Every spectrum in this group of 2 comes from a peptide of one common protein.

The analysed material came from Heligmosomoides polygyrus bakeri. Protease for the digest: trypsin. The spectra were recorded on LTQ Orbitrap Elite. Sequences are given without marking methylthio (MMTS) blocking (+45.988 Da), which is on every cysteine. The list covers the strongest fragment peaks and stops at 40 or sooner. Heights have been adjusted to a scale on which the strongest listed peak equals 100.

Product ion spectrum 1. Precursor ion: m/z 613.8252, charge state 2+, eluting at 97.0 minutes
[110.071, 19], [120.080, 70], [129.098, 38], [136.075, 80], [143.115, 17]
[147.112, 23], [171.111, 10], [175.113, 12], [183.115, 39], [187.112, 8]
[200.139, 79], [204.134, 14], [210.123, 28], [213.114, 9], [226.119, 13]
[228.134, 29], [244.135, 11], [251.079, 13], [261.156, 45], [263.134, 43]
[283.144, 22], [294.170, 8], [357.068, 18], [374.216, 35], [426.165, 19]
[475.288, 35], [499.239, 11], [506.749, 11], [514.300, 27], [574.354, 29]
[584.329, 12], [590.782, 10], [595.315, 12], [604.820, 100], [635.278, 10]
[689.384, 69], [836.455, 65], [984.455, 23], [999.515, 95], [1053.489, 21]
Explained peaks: y1 +K = 147.112; y2 +G = 204.134; y3 +G = 261.156; y5 +TI = 475.288; y6 +V = 574.354; y7 +D = 689.384; y8 +F = 836.455; y9 +Y = 999.515; b2 +QV = 228.134; b2-H2O = 210.123; b5-H2O = 635.278; a2 = 200.139; parent-H2O++ = 604.820; internal-IG = 171.111; internal-YFD = 426.165; imm F = 120.080; imm Y = 136.075
Top hit: QVYFDVTIGGK
Estimated probability: 0.99

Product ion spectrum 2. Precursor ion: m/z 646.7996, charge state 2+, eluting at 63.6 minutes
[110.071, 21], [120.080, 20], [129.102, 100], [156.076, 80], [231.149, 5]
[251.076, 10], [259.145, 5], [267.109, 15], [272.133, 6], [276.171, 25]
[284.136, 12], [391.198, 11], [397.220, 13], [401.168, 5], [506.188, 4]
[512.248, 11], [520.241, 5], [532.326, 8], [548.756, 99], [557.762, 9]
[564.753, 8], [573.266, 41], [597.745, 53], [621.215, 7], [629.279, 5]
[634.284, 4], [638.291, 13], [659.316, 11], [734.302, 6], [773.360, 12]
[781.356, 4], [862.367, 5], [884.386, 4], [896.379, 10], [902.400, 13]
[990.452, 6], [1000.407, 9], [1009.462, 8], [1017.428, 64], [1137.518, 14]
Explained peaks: y1 +H = 156.076; y2 +Q = 284.136; y3 +L = 397.220; y4 +D = 512.248; y5 +F = 659.316; y6 +N = 773.360; y7 +E = 902.400; y8 +D = 1017.428; y9++ +K = 573.266; b2 +FK = 276.171; b3 +D = 391.198; b4 +E = 520.241; b5 +N = 634.284; b6 +F = 781.356; b7 +D = 896.379; b8 +L = 1009.462; b9 +Q = 1137.518; y2-NH3 = 267.109; y7-H2O = 884.386; y8-NH3 = 1000.407; y9-NH3++ = 564.753; b2-NH3 = 259.145; parent-NH3++ = 638.291; internal-DENF = 506.188; imm H = 110.071; imm F = 120.080
Top hit: FKDENFDLQH
Estimated probability: 0.99

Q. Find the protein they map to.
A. Peptidyl-prolyl cis-trans isomerase (HPBE_LOCUS18682, A0A183G9Q2).

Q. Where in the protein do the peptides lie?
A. QVYFDVTIGGK (27-37), FKDENFDLQH (127-136).

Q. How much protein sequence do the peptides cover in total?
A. Of the 224 residues in the protein, the peptides cover 21, or 9%.